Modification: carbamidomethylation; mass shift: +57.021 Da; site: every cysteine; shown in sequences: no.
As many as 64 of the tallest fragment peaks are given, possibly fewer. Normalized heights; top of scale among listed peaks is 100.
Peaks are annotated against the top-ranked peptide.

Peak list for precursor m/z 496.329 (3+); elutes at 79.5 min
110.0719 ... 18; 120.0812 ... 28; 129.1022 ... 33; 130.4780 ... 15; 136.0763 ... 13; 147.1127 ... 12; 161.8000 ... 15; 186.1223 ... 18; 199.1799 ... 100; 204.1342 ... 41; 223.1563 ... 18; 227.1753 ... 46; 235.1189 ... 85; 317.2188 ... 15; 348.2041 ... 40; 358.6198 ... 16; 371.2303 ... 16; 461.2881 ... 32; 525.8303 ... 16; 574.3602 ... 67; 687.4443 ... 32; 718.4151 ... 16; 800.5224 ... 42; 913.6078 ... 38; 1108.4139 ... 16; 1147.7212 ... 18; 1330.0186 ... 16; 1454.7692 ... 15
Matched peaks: 110.0719 Imm-H; 129.1022 y1-H2O; 147.1127 y1; 186.1223 y2-H2O; 199.1799 a2; 204.1342 y2; 227.1753 b2; 235.1189 int. PH; 317.2188 y3; 348.2041 int. IPH; 371.2303 int. LIGS; 461.2881 int. LIPH; 525.8303 y10(2+); 574.3602 b5; 687.4443 b6; 800.5224 y8; 913.6078 b8; 1147.7212 y11
What it could be:
* LLIPHILIGSIIGK (firm)
PTMs: none | Formula: C72H127N17O16 | Monoisotopic mass: 1485.9647 Da | Share of listed intensity explained: 80% | Protein: K Homology domain-containing protein (ASPBRDRAFT_142001, A0A1L9V1K4) | Position in protein: 195-208 | Species: Aspergillus brasiliensis

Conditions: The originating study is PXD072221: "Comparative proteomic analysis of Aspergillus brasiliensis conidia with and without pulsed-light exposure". Sample: Aspergillus brasiliensis CBS 101740. Proteins briefly migrated in SDS-PAGE, excised as a single band, cysteines alkylated, trypsin digested; label-free LC-MS/MS on a Q Exactive HF. Sample details: strain: CBS 101740; material: conidia; treatment: untreated control; dose: 0 J/cm2. The proteins were cleaved with trypsin. Acquired on Q Exactive HF.